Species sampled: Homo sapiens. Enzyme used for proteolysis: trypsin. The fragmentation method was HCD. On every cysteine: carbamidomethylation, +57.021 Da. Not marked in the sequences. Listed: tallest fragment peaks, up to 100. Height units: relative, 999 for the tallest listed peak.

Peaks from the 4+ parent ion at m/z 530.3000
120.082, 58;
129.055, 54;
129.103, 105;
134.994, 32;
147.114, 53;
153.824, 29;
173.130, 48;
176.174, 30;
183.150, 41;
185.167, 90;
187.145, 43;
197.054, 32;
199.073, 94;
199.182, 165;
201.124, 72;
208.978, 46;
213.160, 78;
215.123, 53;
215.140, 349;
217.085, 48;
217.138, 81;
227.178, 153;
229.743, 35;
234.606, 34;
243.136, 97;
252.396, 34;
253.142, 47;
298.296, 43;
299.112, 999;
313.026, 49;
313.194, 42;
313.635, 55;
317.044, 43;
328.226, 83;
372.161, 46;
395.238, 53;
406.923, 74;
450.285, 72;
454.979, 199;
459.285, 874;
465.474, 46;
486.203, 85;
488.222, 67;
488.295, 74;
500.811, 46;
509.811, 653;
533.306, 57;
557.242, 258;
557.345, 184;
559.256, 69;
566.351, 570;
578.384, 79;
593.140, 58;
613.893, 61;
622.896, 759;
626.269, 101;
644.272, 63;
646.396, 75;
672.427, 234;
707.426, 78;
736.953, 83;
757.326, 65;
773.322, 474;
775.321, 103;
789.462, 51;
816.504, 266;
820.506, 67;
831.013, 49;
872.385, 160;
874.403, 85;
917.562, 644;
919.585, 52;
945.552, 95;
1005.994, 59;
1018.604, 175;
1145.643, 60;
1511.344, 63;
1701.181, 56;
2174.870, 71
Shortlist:
- MIENASEVLITPLEKFRK (prob. 99%)
Elemental formula: C95H160N24O28S
Monoisotopic mass: 2117.1555 Da
Matched intensity: 59%
Bond coverage: 13 of 17
Observed mass: 2117.171 Da
Stretches of unproven order: M1-N4, F16-R17
Ion assignments:
120.082  immonium F
129.103  y1-H2O
147.114  y1
185.167  internal-VL-CO
187.145  internal-IT-CO
199.073  internal-SE-H2O
199.182  internal-LI-CO
213.160  internal-VL
215.140  internal-IT
217.085  internal-SE
217.138  a2
227.178  internal-LI
243.136  internal-IE
328.226  internal-LIT
450.285  y3
459.285  y7++
488.222  b4
500.811  y8-H2O++
509.811  y8++
557.345  y9-H2O++
559.256  b5
566.351  y9++
578.384  y4
613.893  y10-H2O++
622.896  y10++
672.427  y11++
707.426  y5
736.953  y12++
757.326  b7-H2O
775.321  b7
820.506  y6
874.403  b8
917.562  y7
1018.604  y8